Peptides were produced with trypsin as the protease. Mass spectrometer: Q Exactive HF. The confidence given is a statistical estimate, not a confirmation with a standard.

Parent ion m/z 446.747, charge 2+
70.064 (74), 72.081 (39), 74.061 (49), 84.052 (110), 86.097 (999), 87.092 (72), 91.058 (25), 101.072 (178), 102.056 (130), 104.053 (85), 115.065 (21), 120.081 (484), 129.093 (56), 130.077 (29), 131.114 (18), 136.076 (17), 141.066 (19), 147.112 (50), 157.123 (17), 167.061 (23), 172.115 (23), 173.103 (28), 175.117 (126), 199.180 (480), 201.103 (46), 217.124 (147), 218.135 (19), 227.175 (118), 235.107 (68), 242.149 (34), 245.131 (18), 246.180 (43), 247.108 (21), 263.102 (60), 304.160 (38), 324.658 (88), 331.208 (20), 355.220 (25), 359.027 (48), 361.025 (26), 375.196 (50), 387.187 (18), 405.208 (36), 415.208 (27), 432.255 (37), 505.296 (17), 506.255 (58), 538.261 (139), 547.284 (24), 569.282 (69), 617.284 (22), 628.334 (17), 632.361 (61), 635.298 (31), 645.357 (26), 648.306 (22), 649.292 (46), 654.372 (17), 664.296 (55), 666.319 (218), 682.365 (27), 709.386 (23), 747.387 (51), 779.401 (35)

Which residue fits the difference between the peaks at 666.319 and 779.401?
The residue mass of leucine or isoleucine (L/I) is 113.084, which matches the gap of 113.082.

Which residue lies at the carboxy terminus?
Arginine, written R.

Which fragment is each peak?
[(175.12, "y1 +R"), (304.16, "y2 +E"), (375.20, "y3 +A"), (538.26, "y4 +Y"), (666.32, "y5 +Q"), (779.40, "y6 +L"), (227.18, "b2 +LL"), (648.31, "y5-H2O"), (649.29, "y5-NH3"), (324.66, "y5-H2O²⁺"), (199.18, "a2"), (235.11, "internal YA"), (242.15, "internal LQ"), (86.10, "imm. L/I"), (101.07, "imm. Q"), (136.08, "imm. Y")]

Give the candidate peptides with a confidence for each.
LLQYAER, probability 99%

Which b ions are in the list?
b2.

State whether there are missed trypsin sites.
No site was missed.

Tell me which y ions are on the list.
y1, y2, y3, y4, y5 and y6.